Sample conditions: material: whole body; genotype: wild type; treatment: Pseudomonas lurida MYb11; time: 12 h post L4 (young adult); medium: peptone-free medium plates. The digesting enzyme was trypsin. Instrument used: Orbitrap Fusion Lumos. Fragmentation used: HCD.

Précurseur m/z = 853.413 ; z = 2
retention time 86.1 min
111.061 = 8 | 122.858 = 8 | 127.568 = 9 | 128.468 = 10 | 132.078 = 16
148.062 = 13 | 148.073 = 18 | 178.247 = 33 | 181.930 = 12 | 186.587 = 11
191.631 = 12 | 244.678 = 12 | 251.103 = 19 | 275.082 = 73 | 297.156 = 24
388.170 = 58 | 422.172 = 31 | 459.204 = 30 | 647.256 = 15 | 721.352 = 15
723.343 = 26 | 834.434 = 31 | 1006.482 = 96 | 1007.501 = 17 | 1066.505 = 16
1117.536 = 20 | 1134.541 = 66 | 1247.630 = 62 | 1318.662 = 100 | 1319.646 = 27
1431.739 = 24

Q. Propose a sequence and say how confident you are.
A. NC(+57.02)IALQGDITTNETR - 0.99

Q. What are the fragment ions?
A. 1318.66 is y12 | 1006.48 is y9 | 275.08 is b2 | 1134.54 is y10 | 1247.63 is y11 | 388.17 is b3 | 834.43 is y7 | 459.20 is b4 | 1431.74 is y13 | 721.35 is y6

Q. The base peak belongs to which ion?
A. The peak at m/z 1318.662 is assigned to y12, which represents the last 12 residues (ALQGDITTNETR), charge 1+.

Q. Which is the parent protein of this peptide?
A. Putative rRNA methyltransferase (CELE_H06I04.3, Q9N5N9), residues 85 to 99.

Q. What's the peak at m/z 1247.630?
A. The ion y11 gives the peak at m/z 1247.630; it corresponds to the last 11 residues (LQGDITTNETR), charge 1+.

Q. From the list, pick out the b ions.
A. b2, b3 and b4.